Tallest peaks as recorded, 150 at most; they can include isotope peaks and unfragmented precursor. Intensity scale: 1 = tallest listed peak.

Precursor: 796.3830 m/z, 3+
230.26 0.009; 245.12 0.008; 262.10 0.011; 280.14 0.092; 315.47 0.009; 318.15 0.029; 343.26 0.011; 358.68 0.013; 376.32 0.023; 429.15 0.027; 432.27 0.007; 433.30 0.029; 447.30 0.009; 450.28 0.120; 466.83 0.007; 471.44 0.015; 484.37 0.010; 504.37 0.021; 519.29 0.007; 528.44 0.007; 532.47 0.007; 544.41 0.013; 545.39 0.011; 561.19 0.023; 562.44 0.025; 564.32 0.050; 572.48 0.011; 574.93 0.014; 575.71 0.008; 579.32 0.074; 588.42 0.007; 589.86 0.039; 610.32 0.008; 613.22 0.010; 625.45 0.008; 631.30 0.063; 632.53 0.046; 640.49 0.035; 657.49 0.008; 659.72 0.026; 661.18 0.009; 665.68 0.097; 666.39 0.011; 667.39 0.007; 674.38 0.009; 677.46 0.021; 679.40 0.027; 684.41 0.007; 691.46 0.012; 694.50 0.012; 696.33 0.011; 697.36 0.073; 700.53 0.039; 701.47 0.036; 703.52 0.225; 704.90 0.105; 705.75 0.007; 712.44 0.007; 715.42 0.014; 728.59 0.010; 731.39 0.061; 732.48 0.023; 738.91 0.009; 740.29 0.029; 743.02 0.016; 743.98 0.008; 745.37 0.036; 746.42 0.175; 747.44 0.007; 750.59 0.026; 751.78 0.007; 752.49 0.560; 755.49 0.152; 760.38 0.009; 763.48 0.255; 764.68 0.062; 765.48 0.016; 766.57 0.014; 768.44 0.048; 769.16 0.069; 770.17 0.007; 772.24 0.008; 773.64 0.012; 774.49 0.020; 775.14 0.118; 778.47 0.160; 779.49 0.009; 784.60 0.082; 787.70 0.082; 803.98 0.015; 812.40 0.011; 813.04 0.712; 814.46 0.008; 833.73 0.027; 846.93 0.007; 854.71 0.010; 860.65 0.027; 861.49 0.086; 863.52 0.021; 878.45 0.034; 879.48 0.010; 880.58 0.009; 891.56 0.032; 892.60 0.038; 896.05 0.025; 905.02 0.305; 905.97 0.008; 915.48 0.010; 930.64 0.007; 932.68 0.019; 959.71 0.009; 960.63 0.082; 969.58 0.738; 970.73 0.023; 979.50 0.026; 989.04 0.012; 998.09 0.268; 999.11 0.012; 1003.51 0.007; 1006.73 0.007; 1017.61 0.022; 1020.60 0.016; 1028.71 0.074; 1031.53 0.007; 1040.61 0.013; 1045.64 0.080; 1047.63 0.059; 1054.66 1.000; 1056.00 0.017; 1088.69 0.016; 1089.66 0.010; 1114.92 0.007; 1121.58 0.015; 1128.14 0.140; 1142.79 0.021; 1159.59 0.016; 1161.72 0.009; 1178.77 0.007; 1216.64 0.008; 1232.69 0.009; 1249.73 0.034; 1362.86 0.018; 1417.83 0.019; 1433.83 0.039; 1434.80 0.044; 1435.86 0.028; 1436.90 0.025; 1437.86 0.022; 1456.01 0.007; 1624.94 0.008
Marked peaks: 280.14 y2, 433.30 y4-NH3, 450.28 y4, 579.32 y5, 589.86 b6++, 640.49 b7++, 704.90 b8++, 745.37 y7-H2O, 746.42 b9-H2O++ or y7-NH3, 755.49 b9++, 763.48 y7, 764.68 y7 13C, 813.04 b10++, 861.49 b11++, 878.45 y8, 879.48 y8 13C, 896.05 b12-H2O++, 905.02 b12++, 960.63 b13-H2O++, 969.58 b13++, 979.50 y9, 998.09 b14++, 1054.66 b15++, 1128.14 b16++
Peptide: (+229.16)-EK(+229.16)PSYDTETDPSEGLM(+15.99)N (confidence 0.99)
PTMs: a TMT 6/10/11-plex tag on the N-terminus, a TMT 6/10/11-plex tag on K2 and oxidation on M16
Formula: C95[13C]8H161N21[15N]2O39S
Monoisotopic mass: 2386.1252 Da
Mass error: +0.8 ppm
Share of listed intensity explained: 56%
Backbone bonds with an ion: 11 of 16
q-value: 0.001
Protein match: Calcyclin-binding protein (CACYBP, Q9HB71)
Protein positions: 177-193
Cleavage: one end was not made by the enzyme
Stretches of unproven order: E1-D6

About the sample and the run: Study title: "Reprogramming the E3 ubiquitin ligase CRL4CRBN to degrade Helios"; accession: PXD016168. Source organism: Homo sapiens. Sample details: run type: fraction series; strain: Jurkat; material: cells; health: T-cell acute lymphoblastic leukemia cell line; time: 4 hours; tmt channels: vehicle (DMSO) x3, ALV1 1 µM, ALV2 1 µM; fraction: 18. The protease used was trypsin. The instrument was Orbitrap Fusion Lumos, and the fragmentation method was CID. Expect fragment mass errors of up to 0.5 m/z.